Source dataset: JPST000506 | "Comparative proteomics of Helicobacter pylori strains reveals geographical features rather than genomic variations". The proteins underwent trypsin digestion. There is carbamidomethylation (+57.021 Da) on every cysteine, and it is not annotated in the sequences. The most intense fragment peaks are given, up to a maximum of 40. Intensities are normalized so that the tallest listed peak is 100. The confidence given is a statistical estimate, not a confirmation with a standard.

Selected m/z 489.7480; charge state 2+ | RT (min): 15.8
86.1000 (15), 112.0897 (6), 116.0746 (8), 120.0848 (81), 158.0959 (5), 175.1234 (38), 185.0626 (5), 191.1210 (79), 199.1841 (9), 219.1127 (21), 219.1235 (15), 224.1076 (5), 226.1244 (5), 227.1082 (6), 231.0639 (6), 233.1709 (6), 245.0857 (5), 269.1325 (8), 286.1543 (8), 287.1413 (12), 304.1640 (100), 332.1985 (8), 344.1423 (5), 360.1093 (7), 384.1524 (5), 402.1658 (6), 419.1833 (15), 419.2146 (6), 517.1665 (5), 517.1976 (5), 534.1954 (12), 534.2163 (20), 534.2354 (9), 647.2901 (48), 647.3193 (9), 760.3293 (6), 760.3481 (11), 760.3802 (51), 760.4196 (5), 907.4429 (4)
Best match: AFLLDDER
Estimated probability: 0.99
Alternative assignments: none
Modifications: none | Molecular formula: C43H67N11O15 | Theoretical neutral mass: 977.4818 Da | Precursor error: -0.4 ppm | Share of listed intensity explained: 65% | Backbone bonds with an ion: 7 of 7 | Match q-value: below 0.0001
Peak assignments:
86.1000 15 unknown
112.0897 6 immonium R-NH3
116.0746 8 unknown
120.0848 81 unknown
158.0959 5 y1-NH3
175.1234 38 y1
185.0626 5 unknown
191.1210 79 a2
199.1841 9 unknown
219.1127 21 b2
219.1235 15 unknown
224.1076 5 unknown
226.1244 5 unknown
227.1082 6 unknown
231.0639 6 internal DD
233.1709 6 unknown
245.0857 5 unknown
269.1325 8 unknown
286.1543 8 y2-H2O
287.1413 12 y2-NH3
304.1640 100 y2
332.1985 8 b3
344.1423 5 internal LDD
360.1093 7 internal DDE
384.1524 5 unknown
402.1658 6 y3-NH3
419.1833 15 y3
419.2146 6 unknown
517.1665 5 unknown
517.1976 5 y4-NH3
534.1954 12 unknown
534.2163 20 y4
534.2354 9 unknown
647.2901 48 y5
647.3193 9 unknown
760.3293 6 unknown
760.3481 11 unknown
760.3802 51 y6
760.4196 5 unknown
907.4429 4 y7